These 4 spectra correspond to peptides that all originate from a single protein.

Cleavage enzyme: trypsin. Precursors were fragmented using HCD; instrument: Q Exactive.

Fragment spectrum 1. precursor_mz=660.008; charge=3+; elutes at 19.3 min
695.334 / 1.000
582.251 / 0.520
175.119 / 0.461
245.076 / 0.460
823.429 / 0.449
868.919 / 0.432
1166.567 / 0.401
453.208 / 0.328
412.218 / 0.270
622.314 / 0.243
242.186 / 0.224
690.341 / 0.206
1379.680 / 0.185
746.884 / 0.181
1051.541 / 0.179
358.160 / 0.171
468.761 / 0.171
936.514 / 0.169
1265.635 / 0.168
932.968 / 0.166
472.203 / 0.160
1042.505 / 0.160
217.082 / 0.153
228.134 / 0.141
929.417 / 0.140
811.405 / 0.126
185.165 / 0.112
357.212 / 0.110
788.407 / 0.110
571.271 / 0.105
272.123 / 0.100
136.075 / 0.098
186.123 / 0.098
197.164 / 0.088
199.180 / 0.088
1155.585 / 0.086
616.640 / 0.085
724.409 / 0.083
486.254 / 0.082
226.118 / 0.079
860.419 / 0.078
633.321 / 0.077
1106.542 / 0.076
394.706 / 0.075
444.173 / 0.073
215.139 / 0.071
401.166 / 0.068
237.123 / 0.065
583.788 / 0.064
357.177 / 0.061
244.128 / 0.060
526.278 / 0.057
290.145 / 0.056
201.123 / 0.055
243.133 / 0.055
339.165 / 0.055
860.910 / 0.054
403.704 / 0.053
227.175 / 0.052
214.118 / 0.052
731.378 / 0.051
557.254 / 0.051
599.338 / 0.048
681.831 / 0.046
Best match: IKDELNVDDIKIEYDR (almost certain, 99%)
Assigned peaks: Imm-Y = 136.075; y1 = 175.119; internal NV-CO = 186.123; internal NV = 214.118; internal EL-CO = 215.139; internal DE-CO = 217.082; internal LN = 228.134; b2 = 242.186; internal EL = 243.133; internal KD = 244.128; internal DE = 245.076; y2 = 290.145; y5-H2O 2+ = 339.165; internal ELN = 357.177; b3 = 357.212; internal DEL = 358.160; y6-NH3 2+ = 403.704; y6 2+ = 412.218; internal NVDD = 444.173; y3 = 453.208; y7 2+ = 468.761; internal DELN = 472.203; b4 = 486.254; y8 2+ = 526.278; y4 = 582.251; y9 2+ = 583.788; b5 = 599.338; y15 3+ = 622.314; y10 2+ = 633.321; y11-NH3 2+ = 681.831; y11 2+ = 690.341; y5 = 695.334; y12 2+ = 746.884; y13 2+ = 811.405; y6 = 823.429; y14 2+ = 868.919; y15 2+ = 932.968; y7 = 936.514; b9 = 1042.505; y8 = 1051.541; b10 = 1155.585; y9 = 1166.567; y10 = 1265.635; y11 = 1379.680

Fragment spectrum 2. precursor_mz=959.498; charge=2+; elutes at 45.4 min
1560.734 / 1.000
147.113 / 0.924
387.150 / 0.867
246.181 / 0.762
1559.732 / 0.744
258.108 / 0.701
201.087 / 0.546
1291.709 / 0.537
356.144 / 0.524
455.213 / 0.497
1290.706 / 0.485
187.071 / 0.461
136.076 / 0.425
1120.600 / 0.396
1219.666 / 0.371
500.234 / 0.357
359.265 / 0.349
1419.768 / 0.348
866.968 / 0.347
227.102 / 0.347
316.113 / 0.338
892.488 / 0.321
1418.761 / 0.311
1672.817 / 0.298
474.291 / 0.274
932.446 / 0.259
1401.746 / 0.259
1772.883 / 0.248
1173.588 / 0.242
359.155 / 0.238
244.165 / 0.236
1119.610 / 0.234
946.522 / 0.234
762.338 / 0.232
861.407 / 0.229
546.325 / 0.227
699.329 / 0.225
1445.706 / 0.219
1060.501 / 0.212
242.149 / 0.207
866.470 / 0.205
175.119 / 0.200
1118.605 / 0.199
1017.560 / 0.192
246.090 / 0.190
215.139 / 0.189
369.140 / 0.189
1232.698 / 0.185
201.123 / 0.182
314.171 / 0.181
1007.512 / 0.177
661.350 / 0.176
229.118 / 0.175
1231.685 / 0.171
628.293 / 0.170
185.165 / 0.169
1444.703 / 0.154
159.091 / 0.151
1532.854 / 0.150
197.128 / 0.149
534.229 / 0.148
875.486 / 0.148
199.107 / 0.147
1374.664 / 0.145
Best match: ADAELQAVIDRFDDIVK (almost certain, 99%)
Assigned peaks: y1 = 147.113; b2 = 187.071; internal AE = 201.087; internal ID-CO = 201.123; internal ID = 229.118; internal LQ = 242.149; y2 = 246.181; b3 = 258.108; internal AEL = 314.171; internal DAE = 316.113; a4 = 359.155; y3 = 359.265; b4-H2O = 369.140; b4 = 387.150; y4 = 474.291; b5 = 500.234; internal DRFD = 534.229; b6 = 628.293; b7 = 699.329; y15 2+ = 866.470; y15 2+ iso1 = 866.968; y7 = 892.488; y8 = 1007.512; y9 = 1120.600; y10 = 1219.666; y11 = 1290.706; y11 iso1 = 1291.709; y12-NH3 = 1401.746; y12 = 1418.761; y12 iso1 = 1419.768; b13 = 1444.703; b13 iso1 = 1445.706; b14 = 1559.732; b14 iso1 = 1560.734; b15 = 1672.817

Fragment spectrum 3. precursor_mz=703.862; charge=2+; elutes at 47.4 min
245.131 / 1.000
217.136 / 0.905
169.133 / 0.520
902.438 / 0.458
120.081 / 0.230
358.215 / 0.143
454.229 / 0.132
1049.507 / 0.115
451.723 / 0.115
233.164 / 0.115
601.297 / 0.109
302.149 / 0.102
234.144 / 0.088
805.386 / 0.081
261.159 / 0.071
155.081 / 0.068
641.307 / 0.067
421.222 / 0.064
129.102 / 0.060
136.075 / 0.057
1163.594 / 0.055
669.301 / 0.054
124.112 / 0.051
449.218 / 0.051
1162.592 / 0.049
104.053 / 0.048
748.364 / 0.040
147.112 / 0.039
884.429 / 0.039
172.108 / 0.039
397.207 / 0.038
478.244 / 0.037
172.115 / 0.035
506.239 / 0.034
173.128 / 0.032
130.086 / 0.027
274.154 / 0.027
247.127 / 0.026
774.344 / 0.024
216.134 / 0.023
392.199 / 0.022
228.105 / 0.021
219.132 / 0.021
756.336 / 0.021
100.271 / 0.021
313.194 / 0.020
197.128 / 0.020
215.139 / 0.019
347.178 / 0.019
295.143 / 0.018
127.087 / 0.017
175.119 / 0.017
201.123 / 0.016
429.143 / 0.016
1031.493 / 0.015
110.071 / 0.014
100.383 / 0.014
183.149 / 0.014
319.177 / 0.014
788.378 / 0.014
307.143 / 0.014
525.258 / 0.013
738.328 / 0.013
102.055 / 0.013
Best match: IMIFPGFFGYSK (almost certain, 99%)
Assigned peaks: Imm-M = 104.053; Imm-F = 120.081; internal PG-CO = 127.087; y1-H2O = 129.102; y1-NH3 = 130.086; Imm-Y = 136.075; y1 = 147.112; internal PG = 155.081; y2-H2O = 216.134; a2 = 217.136; internal IF-CO = 233.164; y2 = 234.144; b2 = 245.131; internal IF = 261.159; internal FF = 295.143; internal FPG = 302.149; b3 = 358.215; internal MIF = 392.199; y3 = 397.207; internal FPGF = 449.218; y8 2+ = 451.723; y4 = 454.229; internal PGFFG = 506.239; y9 2+ = 525.258; y5 = 601.297; internal PGFFGY = 669.301; y6 = 748.364; y7 = 805.386; y8-H2O = 884.429; y8 = 902.438; y9-H2O = 1031.493; y9 = 1049.507; y10 = 1162.592; y10 iso1 = 1163.594

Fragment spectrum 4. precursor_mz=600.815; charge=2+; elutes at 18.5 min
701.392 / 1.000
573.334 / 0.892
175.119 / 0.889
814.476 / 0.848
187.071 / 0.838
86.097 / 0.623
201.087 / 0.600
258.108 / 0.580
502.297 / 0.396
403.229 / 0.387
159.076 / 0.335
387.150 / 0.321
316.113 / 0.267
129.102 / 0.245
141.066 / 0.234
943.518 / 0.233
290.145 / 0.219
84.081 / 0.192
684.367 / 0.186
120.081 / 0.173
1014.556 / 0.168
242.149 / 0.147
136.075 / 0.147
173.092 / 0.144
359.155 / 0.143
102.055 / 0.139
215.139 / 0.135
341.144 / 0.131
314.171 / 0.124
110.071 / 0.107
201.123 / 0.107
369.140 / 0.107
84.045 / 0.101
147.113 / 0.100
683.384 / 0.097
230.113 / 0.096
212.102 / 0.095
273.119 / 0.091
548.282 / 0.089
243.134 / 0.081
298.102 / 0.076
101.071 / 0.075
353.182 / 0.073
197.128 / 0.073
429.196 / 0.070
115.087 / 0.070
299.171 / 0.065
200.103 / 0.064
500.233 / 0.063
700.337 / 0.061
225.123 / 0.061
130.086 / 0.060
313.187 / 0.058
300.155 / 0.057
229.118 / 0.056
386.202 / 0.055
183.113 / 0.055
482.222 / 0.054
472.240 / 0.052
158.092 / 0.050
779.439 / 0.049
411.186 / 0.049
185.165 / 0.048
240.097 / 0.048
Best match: ADAELQAVIDR (almost certain, 99%)
Assigned peaks: Imm-E-H2O = 84.045; Imm-L/I = 86.097; Imm-Q = 101.071; Imm-E = 102.055; y1-NH3 = 158.092; a2 = 159.076; internal AE-CO = 173.092; y1 = 175.119; b2 = 187.071; internal QA = 200.103; internal AE = 201.087; internal ID-CO = 201.123; internal EL-CO = 215.139; internal EL-H2O = 225.123; internal ID = 229.118; a3 = 230.113; b3-H2O = 240.097; internal LQ = 242.149; internal EL = 243.134; b3 = 258.108; y2-NH3 = 273.119; y2 = 290.145; internal DAE-H2O = 298.102; internal QAV = 299.171; internal LQA = 313.187; internal AEL = 314.171; internal DAE = 316.113; a4 = 359.155; b4-H2O = 369.140; y3-NH3 = 386.202; b4 = 387.150; y3 = 403.229; internal DAEL = 429.196; a5 = 472.240; b5-H2O = 482.222; b5 = 500.233; y4 = 502.297; y5 = 573.334; y6-H2O = 683.384; y6-NH3 = 684.367; y6 = 701.392; y7 = 814.476; y8 = 943.518; y9 = 1014.556

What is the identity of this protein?
Aspartokinase (Cthe_1375, A3DF78, Acetivibrio thermocellus).

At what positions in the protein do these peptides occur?
ADAELQAVIDR (65-75), ADAELQAVIDRFDDIVK (65-81), IMIFPGFFGYSK (176-187), IKDELNVDDIKIEYDR (369-384).

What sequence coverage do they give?
They cover 45 of 449 residues (10%).